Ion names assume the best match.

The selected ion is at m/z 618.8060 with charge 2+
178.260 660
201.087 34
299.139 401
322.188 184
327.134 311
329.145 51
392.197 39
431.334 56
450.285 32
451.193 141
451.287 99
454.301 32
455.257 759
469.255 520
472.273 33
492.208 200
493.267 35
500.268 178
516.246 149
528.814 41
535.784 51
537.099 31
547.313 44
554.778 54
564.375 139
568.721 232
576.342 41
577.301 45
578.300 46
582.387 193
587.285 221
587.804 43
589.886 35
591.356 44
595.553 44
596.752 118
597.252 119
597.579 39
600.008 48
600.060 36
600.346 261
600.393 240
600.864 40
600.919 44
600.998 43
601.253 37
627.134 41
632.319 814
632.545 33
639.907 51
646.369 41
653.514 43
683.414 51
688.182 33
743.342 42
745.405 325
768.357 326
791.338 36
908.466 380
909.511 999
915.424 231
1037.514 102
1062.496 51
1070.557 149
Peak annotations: 322.188 [y2], 329.145 [b4], 469.255 [y3], 492.208 [b5], 554.778 [y8^2], 587.285 [b6-H2O], 632.319 [y4], 745.405 [y5], 768.357 [b7], 908.466 [y6], 915.424 [b8], 1037.514 [y7], 1062.496 [b9]
ID: GAAEYLYFFR
Confidence: confident, 99%
Modified residues: none
Elemental formula: C61H81N13O15
Theoretical neutral mass: 1235.5975 Da
Mass error: -0.1 ppm
Cleavages seen: 8 of 9
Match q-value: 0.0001

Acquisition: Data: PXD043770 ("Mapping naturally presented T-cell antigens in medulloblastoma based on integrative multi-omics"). The sample originates from Homo sapiens. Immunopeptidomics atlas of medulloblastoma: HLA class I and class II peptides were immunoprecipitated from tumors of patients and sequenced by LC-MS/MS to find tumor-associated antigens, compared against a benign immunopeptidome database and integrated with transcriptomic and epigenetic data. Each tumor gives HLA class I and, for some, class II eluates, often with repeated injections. The samples were not digested with a protease. Instrument: Orbitrap Fusion Lumos (fragmentation by CID).